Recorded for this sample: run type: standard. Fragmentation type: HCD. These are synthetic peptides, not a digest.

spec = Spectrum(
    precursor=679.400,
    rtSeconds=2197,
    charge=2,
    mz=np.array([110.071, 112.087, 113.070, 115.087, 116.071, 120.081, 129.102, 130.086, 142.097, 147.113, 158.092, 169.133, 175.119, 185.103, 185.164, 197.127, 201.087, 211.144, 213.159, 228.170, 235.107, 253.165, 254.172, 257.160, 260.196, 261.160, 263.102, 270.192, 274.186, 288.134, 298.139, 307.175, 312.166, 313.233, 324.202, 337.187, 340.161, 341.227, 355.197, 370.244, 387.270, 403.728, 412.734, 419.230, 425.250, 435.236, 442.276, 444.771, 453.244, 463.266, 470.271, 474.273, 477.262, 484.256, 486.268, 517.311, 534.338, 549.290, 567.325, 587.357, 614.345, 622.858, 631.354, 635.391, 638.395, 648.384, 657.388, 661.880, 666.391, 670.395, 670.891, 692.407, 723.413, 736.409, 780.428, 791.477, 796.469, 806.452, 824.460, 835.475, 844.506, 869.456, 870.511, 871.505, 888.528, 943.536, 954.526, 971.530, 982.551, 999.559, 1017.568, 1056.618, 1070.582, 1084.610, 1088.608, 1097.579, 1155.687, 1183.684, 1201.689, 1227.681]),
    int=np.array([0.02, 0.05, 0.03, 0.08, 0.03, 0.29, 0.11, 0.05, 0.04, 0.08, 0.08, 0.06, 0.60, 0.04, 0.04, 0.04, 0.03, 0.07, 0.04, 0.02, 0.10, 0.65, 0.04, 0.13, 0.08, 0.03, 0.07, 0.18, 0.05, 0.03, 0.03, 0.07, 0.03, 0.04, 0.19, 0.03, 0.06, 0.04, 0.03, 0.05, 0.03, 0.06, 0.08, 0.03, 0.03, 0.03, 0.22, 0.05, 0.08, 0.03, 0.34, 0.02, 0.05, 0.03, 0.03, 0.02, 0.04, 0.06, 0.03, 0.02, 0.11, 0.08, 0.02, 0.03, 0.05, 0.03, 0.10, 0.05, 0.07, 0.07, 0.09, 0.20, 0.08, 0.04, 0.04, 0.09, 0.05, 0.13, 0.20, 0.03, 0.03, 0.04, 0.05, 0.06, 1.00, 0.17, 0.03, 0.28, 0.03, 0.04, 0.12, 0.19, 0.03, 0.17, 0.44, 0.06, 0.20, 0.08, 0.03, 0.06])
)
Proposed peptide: LRAEPVGTFLVR (confidence 0.99)
Calculated monoisotopic mass: 1356.7878 Da
Explained intensity: 81%
Order taken from the database: none
Explained peaks:
  112.087 immonium R-NH3
  120.081 immonium F
  158.092 y_1-NH3
  169.133 int PV-CO
  175.119 y_1
  185.164 int LV-CO
  197.127 int PV
  201.087 int AE
  213.159 int LV
  253.165 b_2-NH3
  257.160 y_2-NH3
  261.160 int FL
  270.192 b_2
  274.186 y_2
  298.139 int AEP
  313.233 a_3
  324.202 b_3-NH3
  341.227 b_3
  355.197 int PVGT
  370.244 y_3-NH3
  387.270 y_3
  403.728 b_8-H2O++
  412.734 b_8++
  419.230 int GTFL
  442.276 a_4
  444.771 y_8++
  453.244 b_4-NH3
  470.271 b_4
  477.262 b_9-H2O++
  486.268 b_9++
  517.311 y_4-NH3
  534.338 y_4
  567.325 b_5
  614.345 y_11-NH3++
  622.858 y_11++
  635.391 y_5
  638.395 a_6
  648.384 b_6-H2O
  666.391 b_6
  670.395 p-H2O++
  670.891 p-NH3++
  692.407 y_6
  723.413 b_7
  791.477 y_7
  796.469 a_8
  806.452 b_8-H2O
  824.460 b_8
  870.511 y_8-H2O
  871.505 y_8-NH3
  888.528 y_8
  943.536 a_9
  971.530 b_9
  999.559 y_9-H2O
  1017.568 y_9
  1056.618 a_10
  1084.610 b_10
  1088.608 y_10
  1155.687 a_11
  1183.684 b_11
  1227.681 y_11-NH3